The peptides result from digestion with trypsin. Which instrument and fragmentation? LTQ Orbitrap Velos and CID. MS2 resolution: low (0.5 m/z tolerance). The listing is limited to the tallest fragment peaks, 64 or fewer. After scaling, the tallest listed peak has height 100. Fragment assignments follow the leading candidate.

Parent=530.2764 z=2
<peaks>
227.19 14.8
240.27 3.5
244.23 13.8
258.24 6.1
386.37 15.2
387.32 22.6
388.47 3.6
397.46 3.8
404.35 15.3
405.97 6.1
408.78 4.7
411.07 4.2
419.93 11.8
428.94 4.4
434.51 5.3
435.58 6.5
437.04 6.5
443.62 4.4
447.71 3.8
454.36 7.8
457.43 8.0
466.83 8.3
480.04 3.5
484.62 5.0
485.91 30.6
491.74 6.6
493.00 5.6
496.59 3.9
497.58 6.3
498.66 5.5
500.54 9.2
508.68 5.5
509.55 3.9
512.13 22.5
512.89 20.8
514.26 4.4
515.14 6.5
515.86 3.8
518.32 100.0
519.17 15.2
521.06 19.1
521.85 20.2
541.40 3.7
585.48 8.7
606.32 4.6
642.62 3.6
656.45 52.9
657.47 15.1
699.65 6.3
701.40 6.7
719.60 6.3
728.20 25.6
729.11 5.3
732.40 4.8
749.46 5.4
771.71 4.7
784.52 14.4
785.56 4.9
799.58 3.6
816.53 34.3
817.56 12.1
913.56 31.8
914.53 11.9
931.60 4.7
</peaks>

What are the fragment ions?
404.35 y3+ +QEK
606.32 y5+ +SD
816.53 y7+ +PL
408.78 y7++
244.23 b2+ +SR
454.36 b4+ +PL
541.40 b5+ +S
656.45 b6+ +D
784.52 b7+ +Q
913.56 b8+ +E
258.24 y2-H2O+
386.37 y3-H2O+
387.32 y3-NH3+
701.40 y6-H2O+
799.58 y7-NH3+
227.19 b2-NH3+
388.47 y3-NH3+ M+1
657.47 b6+ M+1
785.56 b7+ M+1
817.56 y7+ M+1
914.53 b8+ M+1

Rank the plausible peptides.
SRPLSDQEK 0.99

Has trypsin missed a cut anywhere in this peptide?
There are none.